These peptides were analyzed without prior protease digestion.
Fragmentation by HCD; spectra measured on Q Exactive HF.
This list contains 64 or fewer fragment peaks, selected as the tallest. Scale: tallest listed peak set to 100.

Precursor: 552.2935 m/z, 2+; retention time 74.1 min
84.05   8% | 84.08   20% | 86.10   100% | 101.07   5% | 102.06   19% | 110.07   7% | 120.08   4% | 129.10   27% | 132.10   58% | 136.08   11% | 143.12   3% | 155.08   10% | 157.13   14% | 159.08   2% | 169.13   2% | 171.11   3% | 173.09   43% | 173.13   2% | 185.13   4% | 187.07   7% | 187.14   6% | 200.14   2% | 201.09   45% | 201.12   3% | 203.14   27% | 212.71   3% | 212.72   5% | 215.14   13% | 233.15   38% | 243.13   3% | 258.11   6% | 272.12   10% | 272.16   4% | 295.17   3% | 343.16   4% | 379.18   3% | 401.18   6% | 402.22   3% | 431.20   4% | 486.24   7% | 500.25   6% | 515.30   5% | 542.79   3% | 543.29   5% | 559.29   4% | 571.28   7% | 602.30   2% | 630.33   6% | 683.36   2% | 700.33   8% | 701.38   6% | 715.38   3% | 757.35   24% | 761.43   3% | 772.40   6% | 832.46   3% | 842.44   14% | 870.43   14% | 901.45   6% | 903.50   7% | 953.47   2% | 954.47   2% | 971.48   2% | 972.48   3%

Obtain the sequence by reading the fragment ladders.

The precursor has m/z 552.2935 and charge 2+, which gives a neutral mass of 1102.572 Da.

y series, C-terminal end first, starting from the mass of water plus a proton (19.018):
y1 132.10: +113.08 = L/I
y2 203.14: +71.04 = A
y(n) 761.43: +558.29 = an unresolved gap
y(n) 832.46: +71.03 = A
y(n) 903.50: +71.04 = A
From the last y ion to the whole peptide (MH+): 200.08 = possibly A + E, or C + P (order not shown)

For the b series, read from the N-terminus and start from a proton (1.007):
b2 201.09: +200.08 = possibly A + E (order not shown)
b3 272.12: +71.03 = A
b4 343.16: +71.04 = A
b6 602.30: +259.14 = possibly K + M (order not shown)
b7 715.38: +113.08 = L/I
b8 772.40: +57.02 = G
b9 901.45: +129.05 = E
b10 972.48: +71.03 = A
From the last b ion up to MH+ less water: 113.09 = L/I

What the steps support is (200.08 Da)AA(259.14 Da)LGEAL; they leave the rest open. L is written for L/I.

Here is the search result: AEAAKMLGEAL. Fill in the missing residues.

The gap of 200.08 is AE, calculated 200.080.
The gap of 259.14 is KM, calculated 259.135.
The peptide's calculated mass is 1102.569 Da.

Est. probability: 0.99
Fragment assignments:
m/z 86.10: imm. L/I
m/z 132.10: y1
m/z 201.09: b2
m/z 173.09: a2
m/z 203.14: y2
m/z 84.08: imm. K-NH3
m/z 102.06: imm. E
m/z 272.12: b3
m/z 84.05: imm. E-H2O
m/z 903.50: y9
m/z 187.07: int GE
m/z 258.11: int GEA
m/z 772.40: b8
m/z 901.45: b9
m/z 543.29: precursor-H2O 2+
m/z 185.13: y2-H2O
m/z 343.16: b4
m/z 431.20: int MLGE
m/z 761.43: y7
m/z 402.22: int AAKM
m/z 715.38: b7
m/z 171.11: int LG
m/z 972.48: b10
m/z 143.12: int LG-CO
m/z 832.46: y8
m/z 602.30: b6
m/z 954.47: b10-H2O
m/z 200.14: int AK
m/z 159.08: int GE-CO